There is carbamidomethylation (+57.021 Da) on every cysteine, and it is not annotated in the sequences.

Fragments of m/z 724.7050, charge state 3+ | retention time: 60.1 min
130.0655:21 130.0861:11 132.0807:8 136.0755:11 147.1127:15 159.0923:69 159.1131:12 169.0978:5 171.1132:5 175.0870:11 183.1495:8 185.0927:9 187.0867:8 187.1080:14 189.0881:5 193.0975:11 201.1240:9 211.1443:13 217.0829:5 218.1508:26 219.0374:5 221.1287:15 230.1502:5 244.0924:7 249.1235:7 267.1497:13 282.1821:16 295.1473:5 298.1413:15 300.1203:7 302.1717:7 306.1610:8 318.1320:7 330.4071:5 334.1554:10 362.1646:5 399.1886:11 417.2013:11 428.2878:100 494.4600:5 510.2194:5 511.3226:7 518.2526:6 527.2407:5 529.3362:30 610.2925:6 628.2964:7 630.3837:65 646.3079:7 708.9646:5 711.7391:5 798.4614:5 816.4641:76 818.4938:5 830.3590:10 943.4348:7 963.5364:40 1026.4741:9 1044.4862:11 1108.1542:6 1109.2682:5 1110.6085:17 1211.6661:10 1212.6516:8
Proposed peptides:
1. VSETTQDSLTFFWTTPLAK	almost certain
Monoisotopic mass: 2171.0787 Da
Mass error: +6.7 ppm
Backbone bonds with an ion: 13 of 18
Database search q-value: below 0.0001
From protein: Tenascin (Tnc, Q80YX1)
Residues: 993-1011
Protein's organism: Mus musculus
Observed mass: 2171.093 Da
Stretches of unproven order: V1-S2, E3-T4, D7-L9, P16-L17
Peak assignments: 428.2878: y4, 816.4641: y7, 159.0923: immonium W, 630.3837: y6, 963.5364: y8, 529.3362: y5, 218.1508: y2, 1110.6085: y9, 282.1821: internal-PLA, 147.1127: y1, 221.1287: internal-TF-CO, 298.1413: b3-H2O, 187.1080: b2, 211.1443: internal-PL, 267.1497: internal-FF-CO, 159.1131: a2, 399.1886: b4-H2O, 1044.4862: b10-H2O, 130.0861: y1-NH3, 417.2013: b4, 1211.6661: y10, 830.3590: b8-H2O, 334.1554: internal-FW, 201.1240: y2-NH3, 183.1495: internal-PL-CO, 306.1610: internal-FW-CO, 628.2964: b6-H2O, 249.1235: internal-TF, 302.1717: internal-SLT, 300.1203: internal-SET-H2O, 244.0924: internal-QD, 943.4348: b9-H2O, 511.3226: y5-H2O, 318.1320: internal-SET, 646.3079: b6, 518.2526: b5, 189.0881: internal-SE-CO, 798.4614: y7-H2O, 217.0829: internal-SE, 295.1473: internal-FF, 169.0978: b2-H2O

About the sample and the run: The sample derives from Mus musculus. The protease here was trypsin. Spectra were recorded on Q Exactive using HCD fragmentation.